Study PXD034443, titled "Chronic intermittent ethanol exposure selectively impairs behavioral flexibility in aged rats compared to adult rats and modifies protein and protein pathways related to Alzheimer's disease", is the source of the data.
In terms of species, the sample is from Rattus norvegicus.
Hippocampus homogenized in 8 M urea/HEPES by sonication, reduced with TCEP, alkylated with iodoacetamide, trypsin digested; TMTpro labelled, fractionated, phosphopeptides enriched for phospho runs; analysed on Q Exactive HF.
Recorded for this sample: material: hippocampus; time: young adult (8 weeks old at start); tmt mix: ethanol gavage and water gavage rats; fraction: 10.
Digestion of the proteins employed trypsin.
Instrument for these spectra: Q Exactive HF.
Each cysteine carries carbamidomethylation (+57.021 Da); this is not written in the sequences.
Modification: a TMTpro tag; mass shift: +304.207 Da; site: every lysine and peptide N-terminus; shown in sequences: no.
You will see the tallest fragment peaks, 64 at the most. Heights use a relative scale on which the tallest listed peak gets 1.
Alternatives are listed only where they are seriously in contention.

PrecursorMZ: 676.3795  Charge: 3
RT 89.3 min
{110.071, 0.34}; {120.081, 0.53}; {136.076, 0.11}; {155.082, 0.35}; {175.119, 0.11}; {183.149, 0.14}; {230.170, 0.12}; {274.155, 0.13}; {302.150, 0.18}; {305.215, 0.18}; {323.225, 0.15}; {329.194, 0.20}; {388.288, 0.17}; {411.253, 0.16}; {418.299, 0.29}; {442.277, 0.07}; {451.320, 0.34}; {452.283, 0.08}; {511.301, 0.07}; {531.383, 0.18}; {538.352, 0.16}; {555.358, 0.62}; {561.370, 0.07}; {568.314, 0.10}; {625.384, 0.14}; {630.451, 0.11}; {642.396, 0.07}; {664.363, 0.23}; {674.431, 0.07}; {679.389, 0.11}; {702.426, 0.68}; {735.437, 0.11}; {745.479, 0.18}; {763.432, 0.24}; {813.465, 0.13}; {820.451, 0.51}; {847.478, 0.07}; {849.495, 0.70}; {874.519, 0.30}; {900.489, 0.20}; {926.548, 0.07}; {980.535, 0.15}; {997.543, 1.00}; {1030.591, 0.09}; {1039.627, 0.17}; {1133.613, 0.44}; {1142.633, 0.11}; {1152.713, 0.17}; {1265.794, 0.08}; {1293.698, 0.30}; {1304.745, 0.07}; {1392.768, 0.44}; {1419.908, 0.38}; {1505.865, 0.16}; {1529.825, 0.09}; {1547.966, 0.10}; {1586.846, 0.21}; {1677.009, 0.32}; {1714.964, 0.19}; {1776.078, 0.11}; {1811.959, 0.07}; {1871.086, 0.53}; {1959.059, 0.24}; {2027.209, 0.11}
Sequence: FDPVGPLPGSNSLLPGR
Conf.: 0.99
PTMs: only the fixed ones
Molecular formula: C86[13C]7H148N22[15N]2O26
Monoisotopic mass: 2026.1172 Da
Precursor mass error: -0.3 ppm
Explained intensity: 30%
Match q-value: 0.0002
Source protein: F-box only protein 7 (Fbxo7, Q68FS3)
Location: 482-498
Organism: Rattus norvegicus
Observed mass: 2026.117 Da
Residues the ladder does not order: D2-P3, P6-L7, G9-N11, P15-G16
Ion assignments:
| m/z | ion |
|---|---|
| 175.119 | y(1) +R |
| 329.194 | y(3) +PG |
| 442.277 | y(4) +L |
| 555.358 | y(5) +L |
| 642.396 | y(6) +S |
| 900.489 | y(9) +GSN |
| 997.543 | y(10) +P |
| 452.283 | b(1) +F |
| 664.363 | b(3) +DP |
| 763.432 | b(4) +V |
| 820.451 | b(5) +G |
| 1030.591 | b(7) +PL |
| 735.437 | a(4) |
| 120.081 | imm(F) |
| 305.215 | whole tag |
Likely also present: IIVDELKQEVISTSSK (4+, m/z 676.16): y(1) 451.320, b(2) 531.383, y(2) 538.352, y(3) 625.384, b(3) 630.451, b(4) 745.479, y(5) 813.465, b(5) 874.519, y(6) 926.548, b(7) 1419.908, b(8) 1547.966, b(9) 1677.009, b(10) 1776.078